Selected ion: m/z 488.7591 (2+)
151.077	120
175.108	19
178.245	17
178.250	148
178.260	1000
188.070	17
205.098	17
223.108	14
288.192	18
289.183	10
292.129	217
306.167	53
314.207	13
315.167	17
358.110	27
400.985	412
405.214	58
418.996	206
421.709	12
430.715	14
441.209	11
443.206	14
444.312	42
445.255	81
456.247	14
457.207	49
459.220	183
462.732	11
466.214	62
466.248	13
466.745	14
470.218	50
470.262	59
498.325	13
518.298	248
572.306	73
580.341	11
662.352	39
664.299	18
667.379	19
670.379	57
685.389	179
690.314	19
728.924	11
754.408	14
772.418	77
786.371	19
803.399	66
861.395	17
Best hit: SVQGSLLSW
Match confidence: confident
Modifications: none | Elemental formula: C44H69N11O14 | Calculated mass: 975.5025 Da | Matched intensity: 30% | Backbone bonds with an ion: 5 of 8 | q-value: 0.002 | Protein's organism: Homo sapiens | Observed mass: 975.504 Da | Order taken from the database: S1-Q3, G4-S5
Fragment matches: y4 (518.298), y2 (292.129), b5 (459.220), b7 (685.389), b8 (772.418), b6 (572.306), y3 (405.214), y6 (662.352), b7-H2O (667.379), y1 (205.098), b3 (315.167), b8-H2O (754.408), b5-H2O (441.209)
Likely interfering peptide: SLLDNM(+15.99)IGV, charge 2, m/z 489.25; its peaks: y2 (175.108), y3 (288.192), b3 (314.207), y6 (664.299), b6 (690.314), b7 (803.399)

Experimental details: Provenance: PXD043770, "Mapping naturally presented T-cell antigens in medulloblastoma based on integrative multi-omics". Taxon: Homo sapiens. Sample details: material: brain tumor tissue; clinical group: medulloblastoma; extract: HLA class I immunoprecipitation (W6/32). Proteolytic digestion was not part of the sample preparation. Fragmentation: CID; instrument: Orbitrap Fusion Lumos.